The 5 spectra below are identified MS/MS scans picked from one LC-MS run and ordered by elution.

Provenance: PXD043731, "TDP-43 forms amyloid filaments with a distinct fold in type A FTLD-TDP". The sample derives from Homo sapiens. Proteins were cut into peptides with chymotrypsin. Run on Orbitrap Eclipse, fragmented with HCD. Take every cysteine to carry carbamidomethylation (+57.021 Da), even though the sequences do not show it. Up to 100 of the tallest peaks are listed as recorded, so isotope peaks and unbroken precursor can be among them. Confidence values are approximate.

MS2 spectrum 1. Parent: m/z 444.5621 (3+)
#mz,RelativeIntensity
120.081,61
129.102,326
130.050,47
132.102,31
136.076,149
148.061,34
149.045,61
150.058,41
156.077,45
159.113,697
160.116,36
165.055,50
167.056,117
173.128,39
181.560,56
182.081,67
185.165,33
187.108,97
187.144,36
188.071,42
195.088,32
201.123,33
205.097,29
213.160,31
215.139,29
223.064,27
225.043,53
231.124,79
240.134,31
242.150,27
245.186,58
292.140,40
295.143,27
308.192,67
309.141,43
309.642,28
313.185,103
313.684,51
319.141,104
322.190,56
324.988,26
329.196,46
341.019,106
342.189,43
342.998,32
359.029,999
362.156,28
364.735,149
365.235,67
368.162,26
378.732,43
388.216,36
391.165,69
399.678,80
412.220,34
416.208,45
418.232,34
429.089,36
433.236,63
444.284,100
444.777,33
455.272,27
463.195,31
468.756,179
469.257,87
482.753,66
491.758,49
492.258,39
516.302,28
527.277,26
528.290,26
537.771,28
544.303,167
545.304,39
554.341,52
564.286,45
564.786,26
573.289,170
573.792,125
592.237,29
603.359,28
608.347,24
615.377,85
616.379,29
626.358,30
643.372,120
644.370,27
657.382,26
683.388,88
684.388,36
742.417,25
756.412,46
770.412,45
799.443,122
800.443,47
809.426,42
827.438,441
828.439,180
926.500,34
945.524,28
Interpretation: SVANRLVESGHY - 99%
Assigned peaks: 159.113 (a2) | 573.289 (y10(2+)) | 136.076 (imm Y) | 573.792 (y10(2+) 13C) | 319.141 (y2) | 187.108 (b2) | 182.081 (y1) | 564.286 (y10-18(2+)) | 342.189 (ANR internal) | 160.116 (a2 13C) | 463.195 (y4) | 240.134 (b3-18) | 592.237 (y5) | 537.771 (y9(2+)) | 455.272 (ANRL internal) | 528.290 (b5) | 564.786 (y10-18(2+) 13C)

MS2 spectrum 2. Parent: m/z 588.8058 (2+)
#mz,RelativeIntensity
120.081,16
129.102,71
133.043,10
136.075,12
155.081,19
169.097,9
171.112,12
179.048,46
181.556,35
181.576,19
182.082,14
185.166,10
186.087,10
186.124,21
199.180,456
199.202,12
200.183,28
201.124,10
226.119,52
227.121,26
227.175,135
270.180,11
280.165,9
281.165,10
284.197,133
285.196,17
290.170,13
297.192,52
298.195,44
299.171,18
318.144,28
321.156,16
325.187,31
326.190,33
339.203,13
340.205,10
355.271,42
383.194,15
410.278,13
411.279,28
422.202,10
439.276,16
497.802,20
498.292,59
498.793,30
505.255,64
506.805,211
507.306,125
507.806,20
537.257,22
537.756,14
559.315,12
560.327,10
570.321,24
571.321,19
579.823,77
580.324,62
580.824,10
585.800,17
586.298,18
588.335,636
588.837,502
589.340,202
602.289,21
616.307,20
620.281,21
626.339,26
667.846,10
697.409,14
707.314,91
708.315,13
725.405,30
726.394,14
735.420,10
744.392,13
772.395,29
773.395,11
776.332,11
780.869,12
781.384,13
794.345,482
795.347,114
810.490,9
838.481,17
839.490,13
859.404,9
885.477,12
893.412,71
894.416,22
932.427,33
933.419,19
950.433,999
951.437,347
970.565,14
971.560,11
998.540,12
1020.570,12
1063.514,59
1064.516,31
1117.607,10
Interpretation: LIGVSSDRGLC - 99%
Assigned peaks: 950.433 (y9) | 794.345 (y7) | 199.180 (a2) | 951.437 (y9 13C) | 227.175 (b2) | 284.197 (b3) | 795.347 (y7 13C) | 707.314 (y6) | 893.412 (y8) | 505.255 (y4) | 1063.514 (y10) | 179.048 (y1) | 932.427 (y9-18) | 1064.516 (y10 13C) | 200.183 (a2 13C) | 894.416 (y8 13C) | 620.281 (y5) | 708.315 (y6 13C) | 171.112 (IG internal) | 885.477 (b9) | 270.180 (IGV internal) | 776.332 (y7-18) | 133.043 (imm C(cam))

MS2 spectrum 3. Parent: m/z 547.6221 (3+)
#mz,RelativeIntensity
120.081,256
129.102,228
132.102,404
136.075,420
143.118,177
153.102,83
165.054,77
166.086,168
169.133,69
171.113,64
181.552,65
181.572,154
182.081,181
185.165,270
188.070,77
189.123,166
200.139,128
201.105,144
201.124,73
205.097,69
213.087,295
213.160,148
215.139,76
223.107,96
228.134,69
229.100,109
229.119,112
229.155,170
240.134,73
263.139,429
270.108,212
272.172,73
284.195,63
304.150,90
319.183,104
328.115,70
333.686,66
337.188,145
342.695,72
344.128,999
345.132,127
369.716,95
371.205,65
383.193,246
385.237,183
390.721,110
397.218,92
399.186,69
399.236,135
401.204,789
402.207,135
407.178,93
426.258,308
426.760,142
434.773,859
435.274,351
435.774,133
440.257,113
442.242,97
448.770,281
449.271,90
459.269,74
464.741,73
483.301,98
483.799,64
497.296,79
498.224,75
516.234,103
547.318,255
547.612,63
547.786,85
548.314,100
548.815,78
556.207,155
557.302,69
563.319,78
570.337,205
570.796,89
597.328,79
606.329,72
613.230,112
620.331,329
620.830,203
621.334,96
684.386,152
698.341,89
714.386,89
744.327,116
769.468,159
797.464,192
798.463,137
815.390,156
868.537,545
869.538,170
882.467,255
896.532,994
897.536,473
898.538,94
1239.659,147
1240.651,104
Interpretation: VRDAKNLVPMDPN[+0.9840]GL via the M+1 peak - 90%
Assigned peaks: 344.128 (PMD internal) | 896.532 (b8) | 401.204 (y4) | 868.537 (a8) | 897.536 (b8 13C) | 132.102 (y1) | 620.331 (b11(2+)) | 448.770 (b8(2+)) | 120.081 (b2-17(2+)) | 383.193 (y4-18) | 270.108 (PN[+0.9840]G internal) | 570.337 (b5) | 620.830 (b11(2+) 13C) | 797.464 (b7) | 869.538 (a8 13C) | 189.123 (y2) | 769.468 (a7) | 556.207 (PMDPN[+0.9840] internal) | 684.386 (b6) | 1239.659 (b11) | 798.463 (b7 13C) | 402.207 (y4 13C) | 399.236 (b7(2+)) | 345.132 (PMD internal 13C) | 744.327 (y7) | 440.257 (b8-17(2+)) | 613.230 (PMDPN[+0.9840]G internal) | 390.721 (b7-17(2+)) | 516.234 (y5) | 442.242 (b4) | 621.334 (b11(2+) 13C2) | 898.538 (b8 13C2) | 449.271 (b8(2+) 13C) | 304.150 (y3) | 497.296 (b9(2+)) | 498.224 (y5-18) | 342.695 (b6(2+)) | 328.115 (DPN[+0.9840] internal) | 333.686 (b6-18(2+)) | 371.205 (b3) | 171.113 (y2-18)

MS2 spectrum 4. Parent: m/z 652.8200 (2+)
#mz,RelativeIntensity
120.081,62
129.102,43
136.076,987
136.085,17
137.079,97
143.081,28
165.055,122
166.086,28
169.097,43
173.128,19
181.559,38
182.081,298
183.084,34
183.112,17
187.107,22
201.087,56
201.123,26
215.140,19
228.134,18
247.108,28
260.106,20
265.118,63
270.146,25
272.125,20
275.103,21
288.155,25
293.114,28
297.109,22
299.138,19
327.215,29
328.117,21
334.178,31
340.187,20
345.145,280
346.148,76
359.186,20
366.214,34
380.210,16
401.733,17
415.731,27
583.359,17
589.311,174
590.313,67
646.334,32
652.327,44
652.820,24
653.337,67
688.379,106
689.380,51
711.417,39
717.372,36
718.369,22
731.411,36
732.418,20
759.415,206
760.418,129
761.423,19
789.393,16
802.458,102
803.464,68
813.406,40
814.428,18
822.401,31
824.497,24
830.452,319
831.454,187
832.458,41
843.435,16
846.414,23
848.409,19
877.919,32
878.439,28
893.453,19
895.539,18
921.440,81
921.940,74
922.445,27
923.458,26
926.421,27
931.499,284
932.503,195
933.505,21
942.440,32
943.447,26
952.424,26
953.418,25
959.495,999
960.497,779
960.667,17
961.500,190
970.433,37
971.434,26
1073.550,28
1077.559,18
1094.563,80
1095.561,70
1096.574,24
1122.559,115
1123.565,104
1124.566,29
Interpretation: LGRFDVAAEYY via the M+1 peak - 99%
Assigned peaks: 959.495 (b9) | 136.076 (imm Y) | 960.497 (b9 13C) | 830.452 (b8) | 182.081 (y1) | 931.499 (a9) | 345.145 (y2) | 759.415 (b7) | 932.503 (a9 13C) | 961.500 (b9 13C2) | 831.454 (b8 13C) | 589.311 (b5) | 760.418 (b7 13C) | 1122.559 (b10) | 688.379 (b6) | 1123.565 (b10 13C) | 802.458 (a8) | 137.079 (imm Y 13C) | 1094.563 (a10) | 346.148 (y2 13C) | 1095.561 (a10 13C) | 803.464 (a8 13C) | 590.313 (b5 13C) | 265.118 (EY-28 internal) | 120.081 (imm F) | 201.087 (AE internal) | 689.380 (b6 13C) | 832.458 (b8 13C2) | 183.084 (y1 13C) | 1124.566 (b10 13C2) | 327.215 (b3) | 293.114 (EY internal) | 143.081 (AA internal) | 415.731 (b8(2+)) | 933.505 (a9 13C2) | 275.103 (EY-18 internal) | 272.125 (AAE internal) | 761.423 (b7 13C2) | 380.210 (b7(2+))

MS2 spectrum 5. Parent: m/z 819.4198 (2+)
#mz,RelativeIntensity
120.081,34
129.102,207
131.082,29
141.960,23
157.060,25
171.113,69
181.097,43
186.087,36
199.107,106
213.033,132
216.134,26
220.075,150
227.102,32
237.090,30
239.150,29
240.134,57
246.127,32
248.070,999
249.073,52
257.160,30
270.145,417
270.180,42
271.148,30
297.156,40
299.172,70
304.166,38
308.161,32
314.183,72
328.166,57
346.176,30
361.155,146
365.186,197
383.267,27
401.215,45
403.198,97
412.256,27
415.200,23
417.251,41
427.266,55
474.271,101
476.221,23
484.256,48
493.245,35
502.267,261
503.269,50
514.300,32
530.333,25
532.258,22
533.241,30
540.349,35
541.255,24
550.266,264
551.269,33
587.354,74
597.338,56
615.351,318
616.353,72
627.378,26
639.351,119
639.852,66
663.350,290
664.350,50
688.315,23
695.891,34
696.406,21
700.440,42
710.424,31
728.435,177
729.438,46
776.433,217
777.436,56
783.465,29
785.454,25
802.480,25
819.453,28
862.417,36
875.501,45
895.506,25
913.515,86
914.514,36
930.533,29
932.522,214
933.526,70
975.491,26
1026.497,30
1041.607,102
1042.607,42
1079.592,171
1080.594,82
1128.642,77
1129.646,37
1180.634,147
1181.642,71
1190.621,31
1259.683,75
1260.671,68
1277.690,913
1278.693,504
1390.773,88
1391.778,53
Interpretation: SCLPTFGVIIGQKSM - 99%
Assigned peaks: 248.070 (b2) | 1277.690 (y12) | 1278.693 (y12 13C) | 615.351 (PTFGVI internal) | 663.350 (y6) | 550.266 (y5) | 502.267 (PTFGV internal) | 776.433 (y7) | 932.522 (y9) | 365.186 (y3) | 1079.592 (y10) | 220.075 (a2) | 1180.634 (y11) | 361.155 (b3) | 639.351 (y12(2+)) | 199.107 (PT internal) | 403.198 (PTFG internal) | 1390.773 (y13) | 1080.594 (y10 13C) | 1259.683 (y12-18) | 616.353 (PTFGVI internal 13C) | 314.183 (GQK internal) | 1181.642 (y11 13C) | 933.526 (y9 13C) | 299.172 (IGQ internal) | 171.113 (IG internal) | 1260.671 (y12-17) | 639.852 (y12(2+) 13C) | 328.166 (PTF-18 internal) | 777.436 (y7 13C) | 427.266 (IGQK internal) | 1391.778 (y13 13C) | 249.073 (b2 13C) | 664.350 (y6 13C) | 503.269 (PTFGV internal 13C) | 401.215 (GQKS internal) | 875.501 (y8) | 181.097 (PT-18 internal) | 270.180 (GVI internal) | 417.251 (FGVI internal) | 304.166 (FGV internal) | 862.417 (b8) | 186.087 (GQ internal) | 493.245 (y4) | 120.081 (imm F) | 695.891 (y13(2+)) | 551.269 (y5 13C) | 257.160 (QK internal) | 346.176 (PTF internal) | 237.090 (y2) | 533.241 (y5-17) | 412.256 (IIGQ internal) | 383.267 (GVII internal) | 216.134 (KS internal) | 975.491 (b9) | 476.221 (y4-17) | 688.315 (b6-18) | 532.258 (y5-18)